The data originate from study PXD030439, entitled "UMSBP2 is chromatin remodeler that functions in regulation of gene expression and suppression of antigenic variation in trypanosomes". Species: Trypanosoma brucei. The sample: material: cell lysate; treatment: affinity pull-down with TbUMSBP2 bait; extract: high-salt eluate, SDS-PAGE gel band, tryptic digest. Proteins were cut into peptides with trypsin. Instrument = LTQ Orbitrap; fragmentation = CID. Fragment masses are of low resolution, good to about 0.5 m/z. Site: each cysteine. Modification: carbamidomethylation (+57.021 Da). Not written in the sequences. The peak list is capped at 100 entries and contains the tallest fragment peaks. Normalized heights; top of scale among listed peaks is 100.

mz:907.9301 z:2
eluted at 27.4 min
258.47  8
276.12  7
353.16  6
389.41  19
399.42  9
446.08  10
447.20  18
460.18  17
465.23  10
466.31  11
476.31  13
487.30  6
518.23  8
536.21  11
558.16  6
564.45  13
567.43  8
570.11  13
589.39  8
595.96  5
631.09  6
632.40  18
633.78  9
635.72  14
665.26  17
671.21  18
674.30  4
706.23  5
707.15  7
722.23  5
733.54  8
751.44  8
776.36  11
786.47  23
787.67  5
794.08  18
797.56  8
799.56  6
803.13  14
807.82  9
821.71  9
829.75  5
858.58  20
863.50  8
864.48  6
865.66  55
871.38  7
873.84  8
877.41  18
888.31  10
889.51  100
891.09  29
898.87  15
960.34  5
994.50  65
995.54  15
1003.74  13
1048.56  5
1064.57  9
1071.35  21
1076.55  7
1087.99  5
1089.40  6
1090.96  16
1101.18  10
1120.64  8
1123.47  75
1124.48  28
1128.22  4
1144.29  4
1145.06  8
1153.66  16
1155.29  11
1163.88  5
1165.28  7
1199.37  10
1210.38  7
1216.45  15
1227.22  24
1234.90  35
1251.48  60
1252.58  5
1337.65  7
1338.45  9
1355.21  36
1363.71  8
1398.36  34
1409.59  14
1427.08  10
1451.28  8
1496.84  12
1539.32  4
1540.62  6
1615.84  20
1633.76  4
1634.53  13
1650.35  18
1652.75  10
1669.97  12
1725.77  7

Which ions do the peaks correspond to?
y2 276.12 | y4 460.18 | y6 751.44 | y7 865.66 | y8 994.50 | y9 1123.47 | y10 1251.48 | y11 1398.36 | y13^2 807.82 | y14^2 858.58 | b11 1355.21 | b6-H2O 674.30 | b7-H2O 803.13 | b10-NH3 1210.38 | b11-H2O 1337.65 | b11-NH3 1338.45 | b12-NH3 1409.59 | a5 536.21 | p-H2O^2 898.87 | y8 isotope 995.54 | y9 isotope 1124.48 | y10 isotope 1252.58

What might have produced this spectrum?
VTSEFQEENYQALEK (almost certain, 99%)